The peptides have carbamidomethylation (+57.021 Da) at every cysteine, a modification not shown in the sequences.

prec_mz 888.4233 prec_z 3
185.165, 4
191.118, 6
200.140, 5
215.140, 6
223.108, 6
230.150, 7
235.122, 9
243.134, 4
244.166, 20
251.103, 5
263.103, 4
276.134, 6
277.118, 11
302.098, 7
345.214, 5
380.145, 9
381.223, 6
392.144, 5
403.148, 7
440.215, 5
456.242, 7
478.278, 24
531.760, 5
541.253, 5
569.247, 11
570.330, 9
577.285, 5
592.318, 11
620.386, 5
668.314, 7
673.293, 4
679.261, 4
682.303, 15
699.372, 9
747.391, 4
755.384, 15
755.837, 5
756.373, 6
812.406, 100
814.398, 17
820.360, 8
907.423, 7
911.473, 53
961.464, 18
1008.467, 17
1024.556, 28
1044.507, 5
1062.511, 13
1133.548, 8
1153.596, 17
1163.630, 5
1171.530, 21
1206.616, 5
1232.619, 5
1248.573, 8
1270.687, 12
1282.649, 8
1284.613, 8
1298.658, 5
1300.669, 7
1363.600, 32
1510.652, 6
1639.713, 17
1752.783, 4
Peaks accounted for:
y3^2 191.12
int(IE-CO) 215.14
int(IE) 243.13
y2 244.17
int(DF) 263.10
int(FE) 277.12
int(ADD) 302.10
y3 381.22
int(EDF) 392.14
int(TADD) 403.15
b4-NH3 440.22
y8^2 456.24
y4 478.28
b9^2 531.76
b5 570.33
y5 592.32
b12-H2O^2 673.29
b12^2 682.30
b6 699.37
y6 755.38
b13^2 755.84
y7 812.41
b7 814.40
b14^2 820.36
y8 911.47
b8 961.46
y9 1024.56
b9-H2O 1044.51
b9 1062.51
b10 1133.55
y10 1153.60
b11 1248.57
y11-H2O 1282.65
y11 1300.67
b12 1363.60
b14 1639.71
b15 1752.78
Peptide: KVDNIEDFTADDFELVGYNPHPK
Assignment confidence: 0.99
Modified residues: none; Elemental formula: C120H175N29O40; Calculated mass: 2662.2551 Da; Matched intensity: 73%; Bonds covered: 17 of 22; Protein: Thymidylate synthase (PSYICH_LOCUS6536, A0A9P0GDT3); Protein positions: 356-378

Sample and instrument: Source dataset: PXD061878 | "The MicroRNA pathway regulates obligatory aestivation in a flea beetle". The sample was obtained from Psylliodes chrysocephalus. Experimental condition: material: whole body, adult females (pool of 4). The digestion used trypsin. Tandem mass spectra were obtained on Q Exactive by means of HCD fragmentation.